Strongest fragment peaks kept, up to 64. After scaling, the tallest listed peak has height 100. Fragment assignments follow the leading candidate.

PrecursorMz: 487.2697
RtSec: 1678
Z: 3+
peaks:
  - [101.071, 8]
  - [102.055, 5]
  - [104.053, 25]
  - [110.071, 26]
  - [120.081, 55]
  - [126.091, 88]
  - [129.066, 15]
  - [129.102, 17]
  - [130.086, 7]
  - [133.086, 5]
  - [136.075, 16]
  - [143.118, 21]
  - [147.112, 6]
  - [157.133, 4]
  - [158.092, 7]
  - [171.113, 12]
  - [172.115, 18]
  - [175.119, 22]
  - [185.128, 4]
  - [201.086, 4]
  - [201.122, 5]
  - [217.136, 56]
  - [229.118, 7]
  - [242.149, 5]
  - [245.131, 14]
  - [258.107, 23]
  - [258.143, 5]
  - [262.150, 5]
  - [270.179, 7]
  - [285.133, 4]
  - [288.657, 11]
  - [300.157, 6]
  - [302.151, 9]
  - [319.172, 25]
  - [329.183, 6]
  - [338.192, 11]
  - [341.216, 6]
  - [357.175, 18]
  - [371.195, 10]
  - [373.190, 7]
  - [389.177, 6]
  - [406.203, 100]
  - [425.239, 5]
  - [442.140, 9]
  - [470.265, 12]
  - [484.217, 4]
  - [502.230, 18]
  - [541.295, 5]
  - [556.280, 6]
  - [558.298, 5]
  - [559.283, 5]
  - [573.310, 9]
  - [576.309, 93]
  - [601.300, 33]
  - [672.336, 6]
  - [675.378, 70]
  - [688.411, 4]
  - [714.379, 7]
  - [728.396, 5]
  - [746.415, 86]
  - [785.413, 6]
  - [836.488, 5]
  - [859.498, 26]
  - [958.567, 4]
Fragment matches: y1 (175.12), y2 (262.15), y3 (319.17), y4 (406.20), y5 (576.31), y5²⁺ (288.66), y6 (675.38), y6²⁺ (338.19), y7 (746.42), y8 (859.50), y9 (958.57), b2 (245.13), b3 (302.15), b4 (373.19), b5 (502.23), b6 (601.30), b7 (714.38), y1-NH3 (158.09), y4-NH3 (389.18), y5-H2O (558.30), y5-NH3 (559.28), y6-H2O²⁺ (329.18), b5-H2O (484.22), a2 (217.14), internal-GA-CO (101.07), internal-GA (129.07), internal-IA-CO (157.13), internal-LG (171.11), internal-IA (185.13), internal-AE (201.09), internal-EV-CO (201.12), internal-EV (229.12), internal-LGA (242.15), internal-GAE (258.11), internal-K(ac)S (258.14), internal-VK(ac) (270.18), internal-AEV (300.16), internal-AVK(ac) (341.22), internal-GAEV (357.18), Imm-E (102.06), Imm-M (104.05), Imm-K(ac)-NH3 (126.09), Imm-K(ac) (143.12)
Peptide candidates:
1) MLGAEVIAVK(ac)SGSR - 99%
Formula: C62H110N18O20S
Calculated monoisotopic mass: 1458.7864 Da
Error: +0.6 ppm
Share of listed intensity explained: 79%
Cleavages seen: 12 of 13
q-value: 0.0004
Protein's organism: Streptomyces coelicolor
Order not fixed by the main ion series: M1-L2

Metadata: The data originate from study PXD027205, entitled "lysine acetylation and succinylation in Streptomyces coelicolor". Sample species: Streptomyces coelicolor. Recorded for this sample: strain: M145; material: mycelium cells; medium: TSB with 50 mM glucose; time: log phase, 2 days. Protease: trypsin. The instrument in this experiment was Q Exactive HF-X; ions were fragmented by HCD.